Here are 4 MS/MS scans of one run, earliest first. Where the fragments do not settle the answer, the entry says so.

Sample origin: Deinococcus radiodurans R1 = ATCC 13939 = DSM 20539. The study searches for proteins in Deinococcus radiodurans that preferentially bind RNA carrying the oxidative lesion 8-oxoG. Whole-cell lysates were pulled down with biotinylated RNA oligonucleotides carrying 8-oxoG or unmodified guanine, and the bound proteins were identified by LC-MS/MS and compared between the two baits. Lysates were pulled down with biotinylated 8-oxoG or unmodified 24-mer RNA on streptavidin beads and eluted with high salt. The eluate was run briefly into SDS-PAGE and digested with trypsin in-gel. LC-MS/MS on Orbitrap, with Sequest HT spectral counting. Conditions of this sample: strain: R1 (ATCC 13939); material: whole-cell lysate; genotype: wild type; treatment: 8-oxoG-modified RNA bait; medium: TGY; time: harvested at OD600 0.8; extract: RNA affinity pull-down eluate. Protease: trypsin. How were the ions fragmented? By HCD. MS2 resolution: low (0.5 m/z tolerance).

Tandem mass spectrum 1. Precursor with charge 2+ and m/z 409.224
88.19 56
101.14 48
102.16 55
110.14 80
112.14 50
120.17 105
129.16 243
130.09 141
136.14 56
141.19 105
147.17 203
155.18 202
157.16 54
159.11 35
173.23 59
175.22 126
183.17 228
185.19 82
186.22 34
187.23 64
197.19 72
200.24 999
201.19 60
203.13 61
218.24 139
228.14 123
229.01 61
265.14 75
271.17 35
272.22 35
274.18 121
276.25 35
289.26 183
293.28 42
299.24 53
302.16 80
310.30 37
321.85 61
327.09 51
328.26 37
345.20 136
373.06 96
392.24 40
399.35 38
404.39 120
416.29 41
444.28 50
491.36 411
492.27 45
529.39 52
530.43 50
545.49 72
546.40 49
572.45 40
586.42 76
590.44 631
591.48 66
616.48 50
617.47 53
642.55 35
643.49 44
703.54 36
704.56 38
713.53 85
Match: NIVSDAAK [confident, 99%]
Modifications: none
Assignments:
| m/z | ion |
|---|---|
| 129.16 | y(1)-H2O |
| 147.17 | y(1) |
| 200.24 | a(2) |
| 218.24 | y(2) |
| 228.14 | b(2) |
| 272.22 | y(3)-NH3 |
| 289.26 | y(3) |
| 299.24 | a(3) |
| 310.30 | b(3)-NH3 |
| 404.39 | y(4) |
| 491.36 | y(5) |
| 492.27 | y(5) iso1 |
| 529.39 | b(5) |
| 590.44 | y(6) |
| 591.48 | y(6) iso1 |
| 703.54 | y(7) |

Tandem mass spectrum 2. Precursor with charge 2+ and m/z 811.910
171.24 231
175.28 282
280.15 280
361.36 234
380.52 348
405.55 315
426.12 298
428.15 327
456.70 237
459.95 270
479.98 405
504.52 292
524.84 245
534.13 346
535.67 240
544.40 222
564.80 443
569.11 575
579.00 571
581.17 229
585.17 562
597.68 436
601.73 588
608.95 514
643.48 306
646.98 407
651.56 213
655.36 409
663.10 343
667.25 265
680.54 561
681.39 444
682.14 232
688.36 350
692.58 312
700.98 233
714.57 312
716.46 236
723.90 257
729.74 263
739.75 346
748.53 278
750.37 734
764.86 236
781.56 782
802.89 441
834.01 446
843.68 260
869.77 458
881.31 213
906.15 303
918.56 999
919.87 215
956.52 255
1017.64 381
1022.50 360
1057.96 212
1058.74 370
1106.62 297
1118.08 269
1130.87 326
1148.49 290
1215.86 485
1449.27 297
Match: no peptide assigned

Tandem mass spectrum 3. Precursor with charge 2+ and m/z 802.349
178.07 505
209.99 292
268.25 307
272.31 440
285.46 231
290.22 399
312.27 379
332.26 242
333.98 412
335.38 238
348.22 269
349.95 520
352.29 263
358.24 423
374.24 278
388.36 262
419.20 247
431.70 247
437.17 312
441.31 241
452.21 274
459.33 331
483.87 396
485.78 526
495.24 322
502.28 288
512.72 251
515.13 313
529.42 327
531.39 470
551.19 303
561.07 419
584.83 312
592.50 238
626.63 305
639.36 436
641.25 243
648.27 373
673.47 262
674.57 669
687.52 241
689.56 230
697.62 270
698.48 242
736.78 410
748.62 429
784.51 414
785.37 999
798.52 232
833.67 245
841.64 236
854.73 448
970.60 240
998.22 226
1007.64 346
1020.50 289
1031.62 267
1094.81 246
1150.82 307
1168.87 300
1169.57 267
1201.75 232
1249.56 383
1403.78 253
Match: unknown

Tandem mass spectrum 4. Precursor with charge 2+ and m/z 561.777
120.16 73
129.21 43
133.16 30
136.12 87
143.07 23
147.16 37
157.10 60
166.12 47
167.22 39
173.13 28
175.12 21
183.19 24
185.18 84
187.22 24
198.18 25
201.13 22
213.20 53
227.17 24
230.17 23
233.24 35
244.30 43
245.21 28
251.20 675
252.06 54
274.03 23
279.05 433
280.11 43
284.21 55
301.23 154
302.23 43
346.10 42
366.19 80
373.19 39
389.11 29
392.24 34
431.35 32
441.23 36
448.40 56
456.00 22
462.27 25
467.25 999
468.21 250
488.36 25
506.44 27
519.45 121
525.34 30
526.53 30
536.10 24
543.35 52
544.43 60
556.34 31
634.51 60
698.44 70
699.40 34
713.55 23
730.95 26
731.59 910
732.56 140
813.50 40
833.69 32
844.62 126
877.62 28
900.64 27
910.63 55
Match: not identified